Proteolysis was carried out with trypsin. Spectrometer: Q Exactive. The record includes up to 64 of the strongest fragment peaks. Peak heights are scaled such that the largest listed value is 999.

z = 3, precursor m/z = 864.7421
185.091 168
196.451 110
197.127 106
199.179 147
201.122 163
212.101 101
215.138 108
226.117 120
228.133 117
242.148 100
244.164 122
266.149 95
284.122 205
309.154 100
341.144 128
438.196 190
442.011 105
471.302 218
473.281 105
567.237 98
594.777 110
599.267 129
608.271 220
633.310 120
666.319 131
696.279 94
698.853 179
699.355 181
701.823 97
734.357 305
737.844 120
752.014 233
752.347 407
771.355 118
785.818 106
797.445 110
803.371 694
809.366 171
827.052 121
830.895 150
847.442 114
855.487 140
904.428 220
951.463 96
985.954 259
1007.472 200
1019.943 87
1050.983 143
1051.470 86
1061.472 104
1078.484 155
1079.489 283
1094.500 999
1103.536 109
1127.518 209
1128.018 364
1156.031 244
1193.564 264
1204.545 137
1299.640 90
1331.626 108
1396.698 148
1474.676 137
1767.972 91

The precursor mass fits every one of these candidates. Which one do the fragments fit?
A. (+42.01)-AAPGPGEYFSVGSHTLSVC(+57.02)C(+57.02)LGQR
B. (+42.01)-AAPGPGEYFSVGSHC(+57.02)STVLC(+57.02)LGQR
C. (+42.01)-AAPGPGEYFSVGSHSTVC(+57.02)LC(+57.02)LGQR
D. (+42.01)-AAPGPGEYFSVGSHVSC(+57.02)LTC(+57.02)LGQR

D
Matched b and y fragment ions: 12 for A, 12 for B, 12 for C and 16 for D.

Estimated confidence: 90%
Peak assignments: 185.091: b2 | 212.101: int(GPG) | 226.117: int(APG) | 284.122: int(PGE) | 309.154: int(PGPG) | 341.144: int(GPGE) | 438.196: int(PGPGE) | 473.281: y4 | 633.310: y5 | 734.357: y6 | 737.844: y13^2+ | 803.371: y22^3+ | 827.052: y23^3+ | 830.895: y15^2+ | 847.442: y7 | 904.428: y16^2+ | 985.954: y17^2+ | 1007.472: y8 | 1094.500: y9 | 1127.518: y20^2+ | 1128.018: y20^2+ 13C | 1156.031: y21^2+ | 1193.564: y10 | 1204.545: y22^2+ | 1474.676: y13